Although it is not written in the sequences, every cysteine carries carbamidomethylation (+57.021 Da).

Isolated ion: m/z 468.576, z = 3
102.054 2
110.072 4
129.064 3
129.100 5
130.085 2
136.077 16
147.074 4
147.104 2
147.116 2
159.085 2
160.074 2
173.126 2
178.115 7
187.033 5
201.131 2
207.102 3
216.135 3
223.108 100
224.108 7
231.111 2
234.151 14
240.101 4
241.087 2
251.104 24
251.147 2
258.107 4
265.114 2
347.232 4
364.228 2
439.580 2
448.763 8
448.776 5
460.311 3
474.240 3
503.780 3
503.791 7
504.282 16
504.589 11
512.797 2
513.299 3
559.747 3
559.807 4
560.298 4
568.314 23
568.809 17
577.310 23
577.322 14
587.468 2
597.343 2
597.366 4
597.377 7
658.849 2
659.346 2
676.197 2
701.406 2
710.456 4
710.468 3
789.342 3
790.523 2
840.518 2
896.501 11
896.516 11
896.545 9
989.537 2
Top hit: SYEQGEIHIISK - 99%
Formula: C62H98N16O21
Calculated mass: 1402.7092 Da
Share of listed intensity explained: 70%
Bonds covered: 10 of 11
Ion assignments:
102.054	E immonium
110.072	H immonium
129.100	y1-H2O
130.085	y1-NH3
136.077	Y immonium
147.116	y1
216.135	y2-H2O
223.108	a2
224.108	a2 13C
234.151	y2
240.101	int(EQ-H2O)
251.104	b2
251.147	int(IH)
258.107	int(EQ)
347.232	y3
448.763	y8^2
460.311	y4
503.791	y9-H2O^2
504.282	y9-NH3^2
512.797	y9^2
568.314	y10-H2O^2
568.809	y10-NH3^2
577.310	y10^2
597.377	y5
658.849	y11^2
659.346	y11^2 13C
710.456	y6
789.342	b7-H2O
896.516	y8

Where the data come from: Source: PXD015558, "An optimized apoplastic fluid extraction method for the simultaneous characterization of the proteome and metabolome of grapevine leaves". The sample is from Vitis vinifera. Apoplastic fluid from vacuum-infiltrated leaves; proteins precipitated with ammonium acetate in methanol, separated by 1D gel into two fractions, in-gel trypsin digestion; nanoLC425 Eksigent coupled to a TripleTOF 6600, search against NCBI Vitis vinifera. Recorded for this sample: material: leaf apoplastic fluid; extract: apoplastic proteins, methanol/ammonium acetate precipitated, in-gel trypsin digest. The sample was digested using trypsin. Source instrument: TripleTOF 6600.